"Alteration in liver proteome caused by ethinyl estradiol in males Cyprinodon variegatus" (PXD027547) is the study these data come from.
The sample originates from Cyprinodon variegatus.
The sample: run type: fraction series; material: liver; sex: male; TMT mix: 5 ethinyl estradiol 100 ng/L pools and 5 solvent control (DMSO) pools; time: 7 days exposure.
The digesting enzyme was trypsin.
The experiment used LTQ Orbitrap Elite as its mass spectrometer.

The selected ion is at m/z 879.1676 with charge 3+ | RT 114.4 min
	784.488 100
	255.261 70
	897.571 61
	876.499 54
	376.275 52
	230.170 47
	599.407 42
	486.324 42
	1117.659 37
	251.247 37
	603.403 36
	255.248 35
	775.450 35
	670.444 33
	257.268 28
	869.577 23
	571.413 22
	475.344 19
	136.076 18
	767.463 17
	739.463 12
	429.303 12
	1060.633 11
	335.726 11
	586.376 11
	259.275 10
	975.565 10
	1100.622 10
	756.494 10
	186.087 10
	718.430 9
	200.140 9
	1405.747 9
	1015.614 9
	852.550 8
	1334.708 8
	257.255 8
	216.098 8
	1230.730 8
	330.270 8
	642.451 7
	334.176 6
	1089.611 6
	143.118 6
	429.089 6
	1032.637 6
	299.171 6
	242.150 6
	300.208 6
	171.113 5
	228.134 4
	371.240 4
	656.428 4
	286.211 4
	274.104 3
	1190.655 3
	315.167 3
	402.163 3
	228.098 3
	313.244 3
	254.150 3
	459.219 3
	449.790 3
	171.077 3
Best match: K(tmt)AGIANLYGIAGSTNVTGDQVK(tmt) 0.90; or (tmt)-KAGIANLYGIAGSTNVTGDQVK(tmt) 0.10
The doubt is over which residue is modified.
Chemical formula: C110[13C]8H197N29[15N]2O36 | Share of listed intensity explained: 77% | Cleavages seen: 19 of 21 | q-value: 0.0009
Fragment annotation (best match): 136.076 is Imm-Y | 143.118 is int. GI-28 | 171.113 is int. GI | 186.087 is int. AN | 200.140 is int. NL-28 | 216.098 is int. TN | 228.134 is int. NL | 230.170 is intact tag | 242.150 is int. AGI | 274.104 is int. TGD | 299.171 is int. IAN | 300.208 is b4^2 | 315.167 is int. TNV | 330.270 is a1 | 334.176 is int. LYG | 335.726 is b5^2 | 376.275 is y1 | 402.163 is int. TGDQ | 429.303 is b2 | 475.344 is y2 | 486.324 is b3 | 571.413 is a4 | 586.376 is y3-17 | 599.407 is b4 | 603.403 is y3 | 642.451 is a5 | 670.444 is b5 | 718.430 is y4 | 756.494 is a6 | 767.463 is b6-17 | 775.450 is y5 | 784.488 is b6 | 869.577 is a7 | 876.499 is y6 | 897.571 is b7 | 975.565 is y7 | 1032.637 is a8 | 1060.633 is b8 | 1089.611 is y8 | 1100.622 is b9-17 | 1117.659 is b9 | 1190.655 is y9 | 1230.730 is b10 | 1334.708 is y11 | 1405.747 is y12